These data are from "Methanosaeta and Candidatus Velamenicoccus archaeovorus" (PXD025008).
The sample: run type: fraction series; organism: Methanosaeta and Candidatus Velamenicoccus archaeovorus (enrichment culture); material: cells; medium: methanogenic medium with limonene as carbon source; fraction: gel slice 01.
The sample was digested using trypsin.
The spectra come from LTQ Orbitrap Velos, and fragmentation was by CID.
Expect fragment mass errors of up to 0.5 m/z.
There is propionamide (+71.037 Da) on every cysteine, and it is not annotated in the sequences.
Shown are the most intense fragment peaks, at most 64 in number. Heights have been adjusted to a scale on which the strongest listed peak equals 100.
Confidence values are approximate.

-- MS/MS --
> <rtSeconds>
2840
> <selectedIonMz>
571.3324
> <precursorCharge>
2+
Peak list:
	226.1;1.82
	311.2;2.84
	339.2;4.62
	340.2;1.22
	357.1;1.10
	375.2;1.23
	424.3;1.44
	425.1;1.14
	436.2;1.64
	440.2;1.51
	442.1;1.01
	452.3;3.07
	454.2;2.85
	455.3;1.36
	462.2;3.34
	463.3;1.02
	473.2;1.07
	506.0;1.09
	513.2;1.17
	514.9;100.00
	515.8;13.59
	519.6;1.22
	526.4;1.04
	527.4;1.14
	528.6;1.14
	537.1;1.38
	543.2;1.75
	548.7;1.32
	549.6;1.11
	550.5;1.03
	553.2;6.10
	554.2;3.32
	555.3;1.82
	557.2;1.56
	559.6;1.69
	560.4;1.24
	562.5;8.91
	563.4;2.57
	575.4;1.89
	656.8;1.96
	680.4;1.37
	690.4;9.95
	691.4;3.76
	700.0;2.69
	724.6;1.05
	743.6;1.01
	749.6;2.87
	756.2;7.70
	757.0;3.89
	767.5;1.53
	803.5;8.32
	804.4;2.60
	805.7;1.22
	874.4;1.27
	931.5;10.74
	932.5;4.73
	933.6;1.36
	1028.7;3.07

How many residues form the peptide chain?
The peptide is 11 residues long.

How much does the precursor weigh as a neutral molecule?
1140.650 Da, calculated as (m/z − 1.00728) × 2.

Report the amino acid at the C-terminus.
Arginine, i.e. R.

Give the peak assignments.
- a4, 311.2
- b4, 339.2
- b5, 452.3
- y4, 462.2
- y4 13C, 463.3
- y10++, 514.9
- prec-H2O++, 562.5
- y6, 690.4
- y6 13C, 691.4
- y7, 803.5
- y7 13C, 804.4
- y9, 931.5
- y9 13C, 932.5
- y10, 1028.7

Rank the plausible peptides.
IPGAIDISISR (firm)